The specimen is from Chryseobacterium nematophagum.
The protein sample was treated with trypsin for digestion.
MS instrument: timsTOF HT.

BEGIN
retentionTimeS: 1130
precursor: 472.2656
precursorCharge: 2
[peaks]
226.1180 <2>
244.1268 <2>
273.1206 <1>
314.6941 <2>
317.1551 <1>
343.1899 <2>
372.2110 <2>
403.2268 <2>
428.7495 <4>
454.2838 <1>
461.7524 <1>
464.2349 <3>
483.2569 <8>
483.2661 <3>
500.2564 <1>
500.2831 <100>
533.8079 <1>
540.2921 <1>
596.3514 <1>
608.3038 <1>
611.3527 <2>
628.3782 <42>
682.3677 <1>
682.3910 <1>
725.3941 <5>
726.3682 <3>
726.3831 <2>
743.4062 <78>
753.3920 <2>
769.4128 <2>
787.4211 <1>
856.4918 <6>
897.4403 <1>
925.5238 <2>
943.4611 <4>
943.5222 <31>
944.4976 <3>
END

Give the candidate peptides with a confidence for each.
SIDKPIDR (prob. 0.99)

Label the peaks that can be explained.
500.2831 [y4], 743.4062 [y6], 628.3782 [y5], 943.5222 [parent], 483.2569 [y4-17], 856.4918 [y7], 725.3941 [y6-18], 428.7495 [y7^2], 726.3831 [y6-17], 611.3527 [y5-17], 769.4128 [b7], 314.6941 [y5^2], 372.2110 [y6^2], 403.2268 [y3], 273.1206 [y2-17]